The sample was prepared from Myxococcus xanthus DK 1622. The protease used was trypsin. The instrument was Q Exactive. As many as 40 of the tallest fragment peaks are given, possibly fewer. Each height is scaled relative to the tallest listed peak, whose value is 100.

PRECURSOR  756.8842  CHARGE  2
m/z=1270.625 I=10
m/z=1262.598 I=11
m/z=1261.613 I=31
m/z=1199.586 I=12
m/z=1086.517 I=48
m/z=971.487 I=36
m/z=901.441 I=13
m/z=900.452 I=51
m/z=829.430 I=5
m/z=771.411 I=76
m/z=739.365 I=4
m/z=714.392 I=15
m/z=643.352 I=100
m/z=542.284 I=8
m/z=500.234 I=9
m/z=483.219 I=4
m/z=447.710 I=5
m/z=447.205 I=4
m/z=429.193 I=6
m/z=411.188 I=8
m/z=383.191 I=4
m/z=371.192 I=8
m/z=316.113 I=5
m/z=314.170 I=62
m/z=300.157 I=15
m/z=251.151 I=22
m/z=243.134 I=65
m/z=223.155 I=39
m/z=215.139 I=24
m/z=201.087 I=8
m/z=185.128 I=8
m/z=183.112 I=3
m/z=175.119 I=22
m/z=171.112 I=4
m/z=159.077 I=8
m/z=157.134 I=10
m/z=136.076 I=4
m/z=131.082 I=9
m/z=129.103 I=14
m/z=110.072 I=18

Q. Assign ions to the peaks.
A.
157.13: AL-CO internal
171.11: VA internal
175.12: y1
185.13: AL internal
201.09: EA internal
215.14: a2
243.13: b2
300.16: ALD internal
314.17: b3
316.11: DAE internal
371.19: ALDA internal
542.28: b5
643.35: y7
714.39: y8
771.41: y9
900.45: y10
971.49: y11
1086.52: y12
1270.63: y14

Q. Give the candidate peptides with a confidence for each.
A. LEALDAEGAPGGSVAR (prob. 99%)

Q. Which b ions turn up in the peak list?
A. b2, b3 and b5.